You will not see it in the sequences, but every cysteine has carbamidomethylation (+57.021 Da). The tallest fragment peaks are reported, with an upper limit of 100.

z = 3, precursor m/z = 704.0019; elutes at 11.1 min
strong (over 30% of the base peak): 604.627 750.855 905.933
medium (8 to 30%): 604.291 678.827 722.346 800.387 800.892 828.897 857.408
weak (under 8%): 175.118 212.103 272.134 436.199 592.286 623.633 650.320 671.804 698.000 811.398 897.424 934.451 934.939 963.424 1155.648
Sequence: GGAGGPGGVGSGGGAGANRGGGGAGANR (90%)
Monoisotopic mass: 2108.9808 Da
Error: +1.4 ppm
Bond coverage: 10 of 27
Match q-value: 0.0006
Source protein: Transcriptional accessory protein (FRAAL0492, Q0RTD4)
Neutral mass: 2108.984 Da
Peak assignments: 175.118 (y1), 212.103 (internal GGP), 272.134 (y2-NH3), 436.199 (b7-H2O), 592.286 (b9-H2O), 650.320 (y16++), 678.827 (y17++), 698.000 (precursor-H2O+++), 722.346 (y18++), 750.855 (y19++), 800.387 (y20++), 800.892 (y20++ 13C), 828.897 (y21++), 857.408 (y22++), 897.424 (y23-NH3++), 905.933 (y23++), 934.451 (y24++)

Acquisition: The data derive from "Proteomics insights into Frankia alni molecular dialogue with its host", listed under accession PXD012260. The biological source of the sample is Frankia alni ACN14a. Sample details: strain: ACN14a. The enzyme used for digestion was trypsin. Instrument = Q Exactive.